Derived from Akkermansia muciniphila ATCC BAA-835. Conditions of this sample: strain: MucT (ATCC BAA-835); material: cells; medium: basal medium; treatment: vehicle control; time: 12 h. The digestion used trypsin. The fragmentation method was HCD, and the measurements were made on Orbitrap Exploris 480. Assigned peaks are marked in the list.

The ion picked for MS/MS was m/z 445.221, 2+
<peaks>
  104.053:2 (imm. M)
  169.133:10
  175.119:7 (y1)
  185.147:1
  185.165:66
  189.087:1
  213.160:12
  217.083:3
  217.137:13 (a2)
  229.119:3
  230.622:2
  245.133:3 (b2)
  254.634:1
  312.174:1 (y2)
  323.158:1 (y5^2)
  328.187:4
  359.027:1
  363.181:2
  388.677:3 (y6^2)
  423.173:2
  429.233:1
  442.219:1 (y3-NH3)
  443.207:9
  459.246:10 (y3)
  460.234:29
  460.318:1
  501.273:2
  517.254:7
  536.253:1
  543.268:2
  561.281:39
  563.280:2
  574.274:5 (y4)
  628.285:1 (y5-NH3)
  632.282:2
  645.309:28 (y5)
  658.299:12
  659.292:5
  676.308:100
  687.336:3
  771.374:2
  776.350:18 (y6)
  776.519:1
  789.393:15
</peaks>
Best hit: IMADFHR (very strong)
Modifications: none; Formula: C39H60N12O10S; Explained intensity: 22%; Backbone bonds with an ion: 6 of 6; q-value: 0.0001; Taxon: Akkermansia muciniphila; Precursor neutral mass: 888.427 Da; Order taken from the database: none
Probably mixed in: VIDTPGMR [z=2] - 213.160 b2 | 328.187 b3 | 363.181 y3 | 429.233 b4 | 460.234 y4 | 561.281 y5 | 676.308 y6 | 789.393 y7